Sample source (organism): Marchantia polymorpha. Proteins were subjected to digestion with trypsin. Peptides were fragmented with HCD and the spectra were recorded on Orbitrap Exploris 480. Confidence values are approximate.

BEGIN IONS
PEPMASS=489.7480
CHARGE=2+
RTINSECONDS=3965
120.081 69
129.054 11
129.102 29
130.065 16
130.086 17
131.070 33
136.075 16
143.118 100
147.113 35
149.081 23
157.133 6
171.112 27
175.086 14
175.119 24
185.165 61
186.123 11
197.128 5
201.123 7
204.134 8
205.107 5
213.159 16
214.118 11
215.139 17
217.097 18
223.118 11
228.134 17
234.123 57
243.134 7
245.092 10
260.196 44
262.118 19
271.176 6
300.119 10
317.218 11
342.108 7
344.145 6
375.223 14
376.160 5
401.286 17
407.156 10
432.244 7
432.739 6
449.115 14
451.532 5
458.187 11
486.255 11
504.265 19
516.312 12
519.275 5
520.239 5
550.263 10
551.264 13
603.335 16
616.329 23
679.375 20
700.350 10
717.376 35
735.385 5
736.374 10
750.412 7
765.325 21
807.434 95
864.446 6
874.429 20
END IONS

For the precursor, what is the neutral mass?
The value is 977.481 Da, the product of (m/z − 1.00728) and 2.

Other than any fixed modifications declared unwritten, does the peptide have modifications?
The answer is no.

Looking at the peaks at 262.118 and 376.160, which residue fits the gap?
For a gap of 114.042, the match is asparagine (N), with residue mass 114.043.

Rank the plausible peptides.
NFNVEDLK, 0.99

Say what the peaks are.
147.11: y1, 260.20: y2, 375.22: y3, 504.27: y4, 603.34: y5, 717.38: y6, 864.45: y7, 262.12: b2, 376.16: b3, 129.10: y1-H2O, 130.09: y1-NH3, 486.26: y4-H2O, 700.35: y6-NH3, 245.09: b2-NH3, 234.12: a2, 344.15: internal VED, 458.19: internal NVED, 120.08: imm. F

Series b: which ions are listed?
b2 and b3.

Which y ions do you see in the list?
y1, y2, y3, y4, y5, y6 and y7.

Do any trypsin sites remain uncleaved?
Missed sites: 0.

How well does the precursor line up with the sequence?
The expected m/z is 489.7482, making the error -0.4 ppm.